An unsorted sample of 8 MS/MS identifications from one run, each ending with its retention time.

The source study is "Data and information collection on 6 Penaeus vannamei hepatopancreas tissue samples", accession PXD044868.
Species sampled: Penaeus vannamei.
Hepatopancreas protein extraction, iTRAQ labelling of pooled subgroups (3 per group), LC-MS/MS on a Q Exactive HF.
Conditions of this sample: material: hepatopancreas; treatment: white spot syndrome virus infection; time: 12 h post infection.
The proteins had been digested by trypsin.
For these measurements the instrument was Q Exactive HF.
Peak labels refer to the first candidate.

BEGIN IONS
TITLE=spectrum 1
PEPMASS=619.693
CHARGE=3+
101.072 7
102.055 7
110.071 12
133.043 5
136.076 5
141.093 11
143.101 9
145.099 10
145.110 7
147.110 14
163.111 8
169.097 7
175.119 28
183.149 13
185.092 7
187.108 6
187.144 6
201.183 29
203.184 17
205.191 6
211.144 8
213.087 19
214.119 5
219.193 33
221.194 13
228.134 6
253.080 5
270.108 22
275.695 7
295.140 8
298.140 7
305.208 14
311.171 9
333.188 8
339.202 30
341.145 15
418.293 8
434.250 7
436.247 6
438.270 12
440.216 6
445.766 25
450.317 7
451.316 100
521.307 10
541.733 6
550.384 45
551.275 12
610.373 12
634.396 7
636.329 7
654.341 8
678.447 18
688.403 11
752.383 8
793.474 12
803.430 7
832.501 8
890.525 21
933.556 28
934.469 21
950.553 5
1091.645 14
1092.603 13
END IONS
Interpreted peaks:
  451.316 y(1)+ +K(+304.21)
  550.384 y(2)+ +V
  275.695 y(2)++
  678.447 y(4)+ +GA
  793.474 y(5)+ +D
  890.525 y(6)+ +P
  445.766 y(6)++
  187.108 b(2)+ +VS
  654.341 b(6)+
  169.097 b(2)-H2O+
  298.140 b(3)-H2O+
  636.329 b(6)-H2O+
  228.134 internal-GAV
  270.108 internal-PDG
  339.202 internal-PIQ
  341.145 internal-PDGA
  438.270 internal-PIQV
  440.216 internal-PDGAV
  101.072 Imm-Q
  102.055 Imm-E
Candidate: VSEPIQVTLPDGAVK(+304.21)
Match confidence: high, 99%
tR = 42.5 min

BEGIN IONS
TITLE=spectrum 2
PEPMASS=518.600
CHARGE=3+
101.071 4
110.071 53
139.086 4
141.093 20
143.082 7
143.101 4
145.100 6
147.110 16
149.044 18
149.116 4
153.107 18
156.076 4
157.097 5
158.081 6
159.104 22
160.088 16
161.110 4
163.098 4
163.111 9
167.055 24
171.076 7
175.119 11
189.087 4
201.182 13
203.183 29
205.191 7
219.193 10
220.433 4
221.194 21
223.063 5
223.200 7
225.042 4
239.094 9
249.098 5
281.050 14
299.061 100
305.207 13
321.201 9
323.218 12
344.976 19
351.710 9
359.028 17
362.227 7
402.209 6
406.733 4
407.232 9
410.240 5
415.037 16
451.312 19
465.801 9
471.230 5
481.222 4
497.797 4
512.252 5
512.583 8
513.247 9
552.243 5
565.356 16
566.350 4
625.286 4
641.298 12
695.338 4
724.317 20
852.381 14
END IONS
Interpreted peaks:
  451.312 y(1)+ +K(+304.21)
  565.356 y(2)+ +N
  351.710 y(3)++ +H
  362.227 b(1)+ +(+304.21)-G
  724.317 b(4)+ +SC(+57.02)D
  852.381 b(5)+ +Q
  552.243 b(7)++ +HN
  407.232 y(4)-NH3++
  101.071 Imm-Q
  110.071 Imm-H
Candidate: (+304.21)-GSC(+57.02)DQHNK(+304.21)
Match confidence: high, 98%
tR = 12.9 min

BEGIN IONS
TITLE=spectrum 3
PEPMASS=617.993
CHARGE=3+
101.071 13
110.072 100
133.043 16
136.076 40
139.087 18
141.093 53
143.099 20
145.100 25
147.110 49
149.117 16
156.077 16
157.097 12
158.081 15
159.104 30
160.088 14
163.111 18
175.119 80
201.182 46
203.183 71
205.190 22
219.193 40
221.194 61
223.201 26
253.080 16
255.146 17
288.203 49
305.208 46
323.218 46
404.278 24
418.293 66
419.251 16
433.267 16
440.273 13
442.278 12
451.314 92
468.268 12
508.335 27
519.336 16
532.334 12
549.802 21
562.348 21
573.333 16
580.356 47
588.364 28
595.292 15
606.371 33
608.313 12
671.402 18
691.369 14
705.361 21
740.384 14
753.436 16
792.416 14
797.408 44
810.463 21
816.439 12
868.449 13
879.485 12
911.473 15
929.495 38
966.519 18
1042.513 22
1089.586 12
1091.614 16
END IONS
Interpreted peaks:
  451.314 y(1)+ +K(+304.21)
  580.356 y(2)+ +E
  740.384 y(3)+ +C(+57.02)
  797.408 y(4)+ +G
  868.449 y(5)+ +A
  1042.513 y(7)+ +SS
  418.293 b(1)+ +(+304.21)-I
  519.336 b(2)+ +T
  606.371 b(3)+ +S
  753.436 b(4)+ +F
  810.463 b(5)+ +G
  562.348 y(2)-H2O+
  588.364 b(3)-H2O+
  879.485 b(6)-H2O+
  966.519 b(7)-H2O+
  133.043 Imm-C(cam)
  305.208 intact tag
Candidate: (+304.21)-ITSFGSSAGC(+57.02)EK(+304.21)
Match confidence: high, 99%
tR = 33.6 min

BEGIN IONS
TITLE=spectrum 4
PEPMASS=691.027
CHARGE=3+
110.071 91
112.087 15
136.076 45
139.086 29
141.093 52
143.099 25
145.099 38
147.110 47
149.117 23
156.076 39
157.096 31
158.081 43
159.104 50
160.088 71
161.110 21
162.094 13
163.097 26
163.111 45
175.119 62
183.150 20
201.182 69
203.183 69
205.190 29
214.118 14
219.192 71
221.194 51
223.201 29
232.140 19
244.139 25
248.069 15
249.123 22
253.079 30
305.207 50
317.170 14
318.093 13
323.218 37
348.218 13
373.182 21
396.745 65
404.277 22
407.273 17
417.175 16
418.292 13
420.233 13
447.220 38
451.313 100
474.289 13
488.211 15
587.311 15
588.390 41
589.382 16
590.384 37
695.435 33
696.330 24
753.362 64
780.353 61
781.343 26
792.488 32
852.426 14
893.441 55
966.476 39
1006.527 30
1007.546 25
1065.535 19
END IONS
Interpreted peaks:
  175.119 y(1)+ +R
  232.140 y(2)+ +G
  696.330 y(6)+
  753.362 y(7)+ +G
  852.426 y(8)+ +V
  966.476 y(9)+ +N
  1065.535 y(10)+ +V
  780.353 b(5)+
  893.441 b(6)+ +L
  1006.527 b(7)+ +L
  110.071 Imm-H
  112.087 Imm-R-NH3
Candidate: (+304.21)-SC(+57.02)GGNLLVNVGPTHEGR
Match confidence: high, 99%
tR = 33.1 min

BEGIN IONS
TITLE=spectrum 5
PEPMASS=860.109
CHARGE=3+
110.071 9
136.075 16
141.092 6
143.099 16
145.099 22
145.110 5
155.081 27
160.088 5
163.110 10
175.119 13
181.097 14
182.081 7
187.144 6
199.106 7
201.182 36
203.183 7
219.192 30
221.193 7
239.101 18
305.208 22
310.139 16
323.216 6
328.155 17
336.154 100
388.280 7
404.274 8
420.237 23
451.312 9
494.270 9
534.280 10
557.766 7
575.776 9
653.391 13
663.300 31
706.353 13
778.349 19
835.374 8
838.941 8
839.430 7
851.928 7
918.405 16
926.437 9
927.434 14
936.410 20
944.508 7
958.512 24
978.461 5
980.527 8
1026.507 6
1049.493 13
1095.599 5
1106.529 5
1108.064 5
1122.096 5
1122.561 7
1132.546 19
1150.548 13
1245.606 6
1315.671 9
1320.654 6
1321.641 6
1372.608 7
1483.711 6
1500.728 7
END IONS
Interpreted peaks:
  182.081 y(1)+ +Y
  239.101 y(2)+ +G
  336.154 y(3)+ +P
  663.300 y(6)+ +PTE
  1095.599 y(7)+ +K(+304.21)
  1315.671 y(9)+ +GY
  420.237 b(1)+ +(+304.21)-D
  534.280 b(2)+ +N
  778.349 b(4)+ +ED
  835.374 b(5)+ +G
  936.410 b(6)+ +T
  1049.493 b(7)+ +L
  1150.548 b(8)+ +T
  1320.654 b(10)+ +IG
  1483.711 b(11)+ +Y
  958.512 b(12)++ +K(+304.21)
  1122.096 b(15)++ +PTE
  918.405 b(6)-H2O+
  1132.546 b(8)-H2O+
  1245.606 b(9)-H2O+
  1122.561 a(8)+
  155.081 internal-PG
  181.097 internal-PT-H2O
  199.106 internal-PT
  653.391 internal-GYK(+304.21)
  136.075 Imm-Y
Candidate: (+304.21)-DNEDGTLTIGYK(+304.21)PTEPGY
Match confidence: high, 99%
tR = 39.7 min

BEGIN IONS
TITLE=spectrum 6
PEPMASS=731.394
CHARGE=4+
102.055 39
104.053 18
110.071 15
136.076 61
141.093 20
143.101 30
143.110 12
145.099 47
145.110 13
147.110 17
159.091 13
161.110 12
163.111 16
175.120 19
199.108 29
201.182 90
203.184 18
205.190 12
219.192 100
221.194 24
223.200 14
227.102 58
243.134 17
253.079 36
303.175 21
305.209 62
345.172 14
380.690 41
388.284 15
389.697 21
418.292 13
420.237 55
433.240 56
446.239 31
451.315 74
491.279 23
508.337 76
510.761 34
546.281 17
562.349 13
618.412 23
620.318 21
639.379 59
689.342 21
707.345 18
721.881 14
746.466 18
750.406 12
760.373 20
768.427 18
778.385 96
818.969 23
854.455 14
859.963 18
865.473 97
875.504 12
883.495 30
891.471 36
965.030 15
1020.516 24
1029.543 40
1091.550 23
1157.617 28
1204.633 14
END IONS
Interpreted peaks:
  451.315 y(1)+ +K(+304.21)
  508.337 y(2)+ +G
  639.379 y(3)+ +M
  768.427 y(4)+ +E
  865.473 y(5)+ +P
  433.240 y(5)++
  859.963 y(9)++
  420.237 b(1)+ +(+304.21)-N(+0.98)
  491.279 b(2)+ +A
  620.318 b(3)+ +E
  707.345 b(4)+ +S
  778.385 b(5)+ +A
  891.471 b(6)+ +I
  1020.516 b(7)+ +E
  1091.550 b(8)+ +A
  1204.633 b(9)+ +L
  818.969 b(10)++ +K(+304.21)
  883.495 b(11)++ +E
  965.030 b(12)++ +Y
  1029.543 b(13)++ +E
  750.406 y(4)-H2O+
  689.342 b(4)-H2O+
  760.373 b(5)-H2O+
  199.108 internal-EP-CO
  227.102 internal-EP
  243.134 internal-IE
  562.349 internal-K(+304.21)E
  746.466 internal-EALK(+304.21)
  854.455 internal-K(+304.21)EYE
  102.055 Imm-E
  104.053 Imm-M
  136.076 Imm-Y
Candidate: (+304.21)-N(+0.98)AESAIEALK(+304.21)EYEPEMGK(+304.21)
Match confidence: high, 99%
tR = 52.4 min

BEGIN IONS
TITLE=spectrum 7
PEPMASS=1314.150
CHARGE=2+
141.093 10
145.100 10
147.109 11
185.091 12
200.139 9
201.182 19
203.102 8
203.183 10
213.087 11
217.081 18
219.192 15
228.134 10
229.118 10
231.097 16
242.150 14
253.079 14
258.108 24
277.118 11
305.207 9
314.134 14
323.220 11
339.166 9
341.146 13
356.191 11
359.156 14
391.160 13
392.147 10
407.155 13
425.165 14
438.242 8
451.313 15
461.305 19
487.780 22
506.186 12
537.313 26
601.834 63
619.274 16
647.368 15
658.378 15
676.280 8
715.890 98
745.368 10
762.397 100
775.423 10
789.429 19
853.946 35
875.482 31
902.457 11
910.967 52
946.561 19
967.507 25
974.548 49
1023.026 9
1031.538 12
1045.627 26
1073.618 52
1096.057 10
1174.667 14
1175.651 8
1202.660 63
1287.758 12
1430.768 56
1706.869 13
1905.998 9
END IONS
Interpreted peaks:
  461.305 b(1)+ +(+304.21)-R
  647.368 b(3)+ +GE
  762.397 b(4)+ +D
  875.482 b(5)+ +I
  974.548 b(6)+ +V
  1073.618 b(7)+ +V
  1202.660 b(8)+ +E
  1430.768 b(10)+ +ID
  715.890 b(10)++
  789.429 b(11)++ +F
  1706.869 b(12)+ +E
  853.946 b(12)++
  910.967 b(13)++ +N
  967.507 b(14)++ +L
  1031.538 b(15)++ +Q
  1096.057 b(16)++ +E
  217.081 y(2)-H2O+
  676.280 y(6)-H2O+
  745.368 b(4)-NH3+
  902.457 b(13)-NH3++
  1023.026 b(15)-NH3++
  946.561 a(6)+
  1045.627 a(7)+
  1174.667 a(8)+
  185.091 internal-TT-H2O
  200.139 internal-NL-CO
  203.102 internal-TT
  213.087 internal-ET-H2O
  228.134 internal-NL
  229.118 internal-DI
  231.097 internal-ET
  242.150 internal-LQ
  258.108 internal-QE
  277.118 internal-FE
  356.191 internal-NLQ
  359.156 internal-QET
  391.160 internal-FEN
  506.186 internal-DFEN
Candidate: (+304.21)-RGEDIVVEIDFENLQETTES
Match confidence: high, 99%
tR = 52.4 min

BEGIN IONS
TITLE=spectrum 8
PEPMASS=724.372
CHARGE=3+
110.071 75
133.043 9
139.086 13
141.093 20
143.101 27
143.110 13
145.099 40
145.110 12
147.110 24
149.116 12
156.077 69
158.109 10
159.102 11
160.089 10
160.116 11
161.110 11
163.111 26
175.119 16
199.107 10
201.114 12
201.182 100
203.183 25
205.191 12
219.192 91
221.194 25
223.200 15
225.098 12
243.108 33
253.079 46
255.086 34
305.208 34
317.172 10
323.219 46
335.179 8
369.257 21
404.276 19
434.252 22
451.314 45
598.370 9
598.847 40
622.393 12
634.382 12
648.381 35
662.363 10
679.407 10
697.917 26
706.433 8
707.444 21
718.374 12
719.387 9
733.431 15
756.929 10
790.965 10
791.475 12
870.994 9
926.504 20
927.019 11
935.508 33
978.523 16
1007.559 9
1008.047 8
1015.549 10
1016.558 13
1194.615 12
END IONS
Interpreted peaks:
  156.077 y(1)+ +H
  243.108 y(2)+ +S
  369.257 b(1)++ +(+304.21)-K(+304.21)
  598.847 b(5)++
  648.381 b(6)++ +V
  697.917 b(7)++ +V
  733.431 b(8)++ +A
  225.098 y(2)-H2O+
  718.374 parent-H2O+++
  110.071 Imm-H
  133.043 Imm-C(cam)
Candidate: (+304.21)-K(+304.21)IGC(+57.02)EVVAC(+57.02)STDSH
Match confidence: high, 99%
tR = 28.9 min